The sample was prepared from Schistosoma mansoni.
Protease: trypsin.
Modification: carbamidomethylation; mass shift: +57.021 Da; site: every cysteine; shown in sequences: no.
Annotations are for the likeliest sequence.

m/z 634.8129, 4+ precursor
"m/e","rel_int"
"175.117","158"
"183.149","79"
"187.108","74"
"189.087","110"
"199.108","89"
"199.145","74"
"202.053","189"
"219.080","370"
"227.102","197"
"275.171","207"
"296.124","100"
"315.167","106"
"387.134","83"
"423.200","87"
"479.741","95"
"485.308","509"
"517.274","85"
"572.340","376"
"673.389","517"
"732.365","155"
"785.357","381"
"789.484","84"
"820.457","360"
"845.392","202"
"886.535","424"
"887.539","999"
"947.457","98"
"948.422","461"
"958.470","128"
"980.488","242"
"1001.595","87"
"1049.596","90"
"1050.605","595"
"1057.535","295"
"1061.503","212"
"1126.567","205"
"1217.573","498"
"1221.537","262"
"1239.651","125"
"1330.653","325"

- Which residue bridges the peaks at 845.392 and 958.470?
  gap=113.078; residue=leucine or isoleucine (L/I); residue mass=113.084

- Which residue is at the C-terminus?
  K (lysine).

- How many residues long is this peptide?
  A total of 23 residues.

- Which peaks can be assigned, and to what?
  y7+ (673.389), y5+ (485.308), b11+ (1217.573), y6+ (572.340), y8+ (820.457), b12+ (1330.653), b10+ (1057.535), y9+ (980.488), y3+ (275.171), b8+ (845.392), b9+ (958.470), b9++ (479.741), b8++ (423.200), internal-PEC (387.134)

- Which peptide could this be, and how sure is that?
  AVSEHSPHLVCLPECFTSPIGAK
Assignment confidence: 0.99
Probable second peptide in the scan: SVQLAIEITTNSQEAAAR [z=3] - b2+ (187.108), b3+ (315.167), y5+ (517.274), y7+ (732.365), y9+ (947.457)